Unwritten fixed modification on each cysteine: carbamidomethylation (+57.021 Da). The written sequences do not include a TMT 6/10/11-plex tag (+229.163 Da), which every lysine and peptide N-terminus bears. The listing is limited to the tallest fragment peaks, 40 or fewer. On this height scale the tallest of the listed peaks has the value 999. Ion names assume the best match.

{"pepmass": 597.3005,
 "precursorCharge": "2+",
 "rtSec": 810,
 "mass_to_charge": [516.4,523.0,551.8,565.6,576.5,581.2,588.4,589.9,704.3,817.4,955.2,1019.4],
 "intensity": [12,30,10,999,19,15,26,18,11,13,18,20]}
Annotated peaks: {"b_6": 1019.4, "precursor-18^2": 588.4}
Rank 1: M[Oxidation]QAQWER
Chance of being right: 0.90
Molecular formula: C48[13C]4H81N14[15N]O15S; Mass error: +0.2 ppm; Matched intensity: 4%; Bond coverage: 1 of 6; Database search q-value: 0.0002; Protein's organism: Homo sapiens; Observed mass: 1192.586 Da; Order taken from the database: M1-E6

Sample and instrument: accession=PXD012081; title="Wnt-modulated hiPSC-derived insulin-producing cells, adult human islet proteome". The sample derives from Homo sapiens. Sample conditions: run type: fraction series; material: hiPSC-derived pancreatic endocrine cells and adult pancreatic islets (mixed in TMT pool); extract: basic pH reversed-phase peptide fraction. Proteins were proteolysed with trypsin. The instrument was Orbitrap Fusion, and the fragmentation method was CID. Low-resolution MS/MS; allow 0.5 m/z on fragment masses.